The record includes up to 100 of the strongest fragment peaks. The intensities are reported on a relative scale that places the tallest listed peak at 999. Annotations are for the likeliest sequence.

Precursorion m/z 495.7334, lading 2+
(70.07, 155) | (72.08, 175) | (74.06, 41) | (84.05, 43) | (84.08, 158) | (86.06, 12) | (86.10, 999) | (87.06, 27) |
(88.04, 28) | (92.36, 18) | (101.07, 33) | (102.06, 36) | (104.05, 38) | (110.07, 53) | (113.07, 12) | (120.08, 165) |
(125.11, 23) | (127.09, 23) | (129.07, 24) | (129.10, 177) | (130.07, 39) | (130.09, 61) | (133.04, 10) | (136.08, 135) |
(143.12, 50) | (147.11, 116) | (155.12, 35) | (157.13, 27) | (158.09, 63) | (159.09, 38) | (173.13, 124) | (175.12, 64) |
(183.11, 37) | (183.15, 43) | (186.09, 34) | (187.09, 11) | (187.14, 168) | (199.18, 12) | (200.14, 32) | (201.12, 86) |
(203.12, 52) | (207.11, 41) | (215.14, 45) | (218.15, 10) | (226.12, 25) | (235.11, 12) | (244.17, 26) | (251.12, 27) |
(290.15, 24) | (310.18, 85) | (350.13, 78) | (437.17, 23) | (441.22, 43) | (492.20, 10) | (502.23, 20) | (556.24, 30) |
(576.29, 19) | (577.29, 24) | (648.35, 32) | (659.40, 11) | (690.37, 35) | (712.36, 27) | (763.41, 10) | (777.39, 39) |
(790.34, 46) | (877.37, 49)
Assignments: 147.11 -> y(1)+ | 310.18 -> y(2)+ | 441.22 -> y(3)+ | 556.24 -> y(4)+ | 877.37 -> y(7)+ | 201.12 -> b(2)+ | 129.10 -> y(1)-H2O+ | 130.09 -> y(1)-NH3+ | 183.11 -> b(2)-H2O+ | 173.13 -> a(2)+ | 207.11 -> internal SF-CO | 235.11 -> internal SF | 350.13 -> internal SFD | 437.17 -> internal SSFD | 84.08 -> immonium K-NH3 | 86.10 -> immonium L/I | 88.04 -> immonium D | 104.05 -> immonium M | 120.08 -> immonium F | 136.08 -> immonium Y
Match: LSSFDMYK
Estimated probability: 99%
Mods: none
Molecular formula: C45H67N9O14S
Calculated monoisotopic mass: 989.4528 Da
Mass error: -0.6 ppm
Explained intensity: 58%
Cleavages seen: 6 of 7
Stretches of unproven order: S3-F4

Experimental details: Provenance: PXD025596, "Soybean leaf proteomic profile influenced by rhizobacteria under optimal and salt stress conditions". The specimen is from Glycine max. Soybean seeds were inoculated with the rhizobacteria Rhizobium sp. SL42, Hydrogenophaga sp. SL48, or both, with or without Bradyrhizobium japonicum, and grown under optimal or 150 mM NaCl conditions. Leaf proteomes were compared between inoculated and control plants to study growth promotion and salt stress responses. Experimental condition: material: leaf; setting: growth chamber, vermiculite; time: 28 days after planting. Enzyme: trypsin. Run on Q Exactive HF.